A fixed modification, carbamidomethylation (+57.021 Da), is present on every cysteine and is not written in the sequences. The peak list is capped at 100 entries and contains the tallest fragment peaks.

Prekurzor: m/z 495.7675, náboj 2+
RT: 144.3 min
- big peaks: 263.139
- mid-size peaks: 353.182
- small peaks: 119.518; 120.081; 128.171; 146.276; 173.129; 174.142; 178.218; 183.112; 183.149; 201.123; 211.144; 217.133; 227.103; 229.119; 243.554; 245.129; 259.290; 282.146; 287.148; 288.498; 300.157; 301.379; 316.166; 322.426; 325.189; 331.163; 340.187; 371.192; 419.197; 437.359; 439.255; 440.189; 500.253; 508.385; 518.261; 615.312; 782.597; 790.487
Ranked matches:
- EVAAFPLPF 0.99
Mass error: -1.8 ppm
Intensity explained: 73%
Bonds covered: 6 of 8
Species: Homo sapiens
Precursor neutral mass: 989.520 Da
Termini: one end was not made by the enzyme
Stretches of unproven order: E1-V2, P8-F9
Assigned peaks: 263.14 is y2; 229.12 is b2; 300.16 is b3; 371.19 is b4; 518.26 is b5; 615.31 is b6; 245.13 is y2-18; 282.15 is b3-18; 353.18 is b4-18; 500.25 is b5-18; 201.12 is a2; 183.15 is PL-28 internal; 211.14 is PL internal; 316.17 is AFP internal; 120.08 is immonium F

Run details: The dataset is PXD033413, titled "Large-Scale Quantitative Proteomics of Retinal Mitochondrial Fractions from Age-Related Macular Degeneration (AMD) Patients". The specimen is from Homo sapiens. Sample details: material: retinal pigment epithelium, organelle-enriched fraction; clinical group: early AMD (Minnesota Grading System stage 2). The protease used was trypsin. Mass spectrometer: Orbitrap Fusion Lumos.